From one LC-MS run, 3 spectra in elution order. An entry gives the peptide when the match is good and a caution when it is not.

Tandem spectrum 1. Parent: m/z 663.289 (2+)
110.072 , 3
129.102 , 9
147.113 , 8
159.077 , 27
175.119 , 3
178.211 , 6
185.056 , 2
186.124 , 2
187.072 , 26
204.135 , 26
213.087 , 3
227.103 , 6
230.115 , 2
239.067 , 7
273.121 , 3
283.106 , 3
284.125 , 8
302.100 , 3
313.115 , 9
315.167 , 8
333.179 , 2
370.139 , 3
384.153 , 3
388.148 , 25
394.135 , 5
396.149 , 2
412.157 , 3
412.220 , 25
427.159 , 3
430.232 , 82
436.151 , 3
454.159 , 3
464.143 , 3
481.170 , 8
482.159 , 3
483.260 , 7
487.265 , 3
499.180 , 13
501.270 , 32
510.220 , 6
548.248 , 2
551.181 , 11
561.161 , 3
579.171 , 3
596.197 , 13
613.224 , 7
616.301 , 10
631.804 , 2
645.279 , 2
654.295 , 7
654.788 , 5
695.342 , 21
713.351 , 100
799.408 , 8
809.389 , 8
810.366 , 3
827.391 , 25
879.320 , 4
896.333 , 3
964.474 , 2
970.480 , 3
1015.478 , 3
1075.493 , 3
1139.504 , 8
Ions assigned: 147.113 (y1 +K), 204.135 (y2 +G), 333.179 (y3 +E), 430.232 (y4 +P), 501.270 (y5 +A), 616.301 (y6 +D), 713.351 (y7 +P), 827.391 (y8 +N), 1139.504 (y11 +DS(-18.01)Q), 187.072 (b2 +DA), 302.100 (b3 +D), 499.180 (b5 +S(-18.01)Q), 613.224 (b6 +N), 129.102 (y1-H2O), 186.124 (y2-H2O), 315.167 (y3-H2O), 412.220 (y4-H2O), 483.260 (y5-H2O), 695.342 (y7-H2O), 809.389 (y8-H2O), 810.366 (y8-NH3), 481.170 (b5-H2O), 482.159 (b5-NH3), 596.197 (b6-NH3), 879.320 (b9-NH3), 159.077 (a2), 185.056 (int. DS(-18.01)), 213.087 (int. PD), 227.103 (int. PE), 284.125 (int. PDA), 313.115 (int. DS(-18.01)Q), 384.153 (int. ADS(-18.01)Q), 427.159 (int. DS(-18.01)QN), 510.220 (int. PDAPE)
Sequence: DADS(-18.01)QNPDAPEGK (medium) / DAD(-18.01)SQNPDAPEGK (very low)

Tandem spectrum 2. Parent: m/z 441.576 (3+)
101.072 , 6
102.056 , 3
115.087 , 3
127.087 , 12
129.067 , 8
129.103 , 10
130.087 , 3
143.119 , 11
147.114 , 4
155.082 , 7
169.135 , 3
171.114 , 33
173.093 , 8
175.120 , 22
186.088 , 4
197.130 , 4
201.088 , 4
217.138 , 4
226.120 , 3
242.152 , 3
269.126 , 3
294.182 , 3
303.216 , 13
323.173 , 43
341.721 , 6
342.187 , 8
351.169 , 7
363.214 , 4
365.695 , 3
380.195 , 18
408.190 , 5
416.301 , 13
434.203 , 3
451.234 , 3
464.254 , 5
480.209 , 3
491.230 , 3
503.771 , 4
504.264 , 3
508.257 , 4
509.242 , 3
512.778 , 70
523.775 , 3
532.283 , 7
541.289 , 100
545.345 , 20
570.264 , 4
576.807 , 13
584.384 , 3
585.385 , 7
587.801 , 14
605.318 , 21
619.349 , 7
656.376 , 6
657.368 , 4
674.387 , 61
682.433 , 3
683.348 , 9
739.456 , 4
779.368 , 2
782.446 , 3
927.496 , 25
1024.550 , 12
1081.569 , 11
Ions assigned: 175.120 (y1 +R), 303.216 (y2 +K), 416.301 (y3 +I), 545.345 (y4 +E), 674.387 (y5 +E), 927.496 (y8 +D(-18.01)GV), 464.254 (y8^2), 1024.550 (y9 +P), 512.778 (y9^2), 1081.569 (y10 +G), 541.289 (y10^2), 576.807 (y11^2 +A), 605.318 (y12^2 +G), 171.114 (b2 +LG), 242.152 (b3 +A), 656.376 (y5-H2O), 503.771 (y9-H2O^2), 504.264 (y9-NH3^2), 532.283 (y10-H2O^2), 143.119 (a2), 101.072 (int. GA-CO), 127.087 (int. GP-CO), 129.067 (int. GA), 155.082 (int. GP), 186.088 (int. GAG), 226.120 (int. AGP), 351.169 (int. PD(-18.01)GV), 480.209 (int. PD(-18.01)GVE), 102.056 (imm. E)
Sequence: LGAGPD(-18.01)GVEEIKR (fairly high)

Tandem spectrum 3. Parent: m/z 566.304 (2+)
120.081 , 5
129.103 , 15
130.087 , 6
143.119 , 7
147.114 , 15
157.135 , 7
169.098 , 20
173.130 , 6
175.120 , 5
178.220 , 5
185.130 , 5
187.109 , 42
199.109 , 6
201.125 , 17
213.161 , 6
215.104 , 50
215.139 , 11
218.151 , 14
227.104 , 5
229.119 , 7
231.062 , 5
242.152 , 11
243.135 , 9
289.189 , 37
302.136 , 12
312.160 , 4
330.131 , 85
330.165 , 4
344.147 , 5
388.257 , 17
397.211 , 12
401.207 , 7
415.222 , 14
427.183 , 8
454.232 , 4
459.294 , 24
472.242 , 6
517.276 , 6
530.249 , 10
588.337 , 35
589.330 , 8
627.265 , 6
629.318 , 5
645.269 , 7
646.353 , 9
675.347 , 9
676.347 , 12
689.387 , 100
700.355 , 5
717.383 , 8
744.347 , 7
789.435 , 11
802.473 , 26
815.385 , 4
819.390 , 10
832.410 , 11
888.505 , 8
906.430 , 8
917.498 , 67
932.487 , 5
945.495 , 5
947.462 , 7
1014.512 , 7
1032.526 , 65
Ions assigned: 147.114 (y1 +K), 218.151 (y2 +A), 289.189 (y3 +A), 388.257 (y4 +V), 459.294 (y5 +A), 588.337 (y6 +E), 689.387 (y7 +T), 802.473 (y8 +L), 917.498 (y9 +D), 1032.526 (y10 +D), 215.104 (b2 +VD), 330.131 (b3 +D), 744.347 (b7), 129.103 (y1-H2O), 130.087 (y1-NH3), 201.125 (y2-NH3), 1014.512 (y10-H2O), 187.109 (a2), 302.136 (a3), 215.139 (int. LT), 229.119 (int. DL), 231.062 (int. DD), 242.152 (int. AVA), 312.160 (int. DLT-H2O), 330.165 (int. DLT), 344.147 (int. DDL), 401.207 (int. TEAV), 415.222 (int. LTEA)
Sequence: VDDLTEAVAAK (high)

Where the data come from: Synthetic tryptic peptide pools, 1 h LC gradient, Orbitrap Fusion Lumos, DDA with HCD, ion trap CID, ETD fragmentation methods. Recorded for this sample: run type: standard; material: synthetic tryptic peptide pool. For these spectra the fragmentation method was HCD. No biological sample was used; the peptides were synthesised.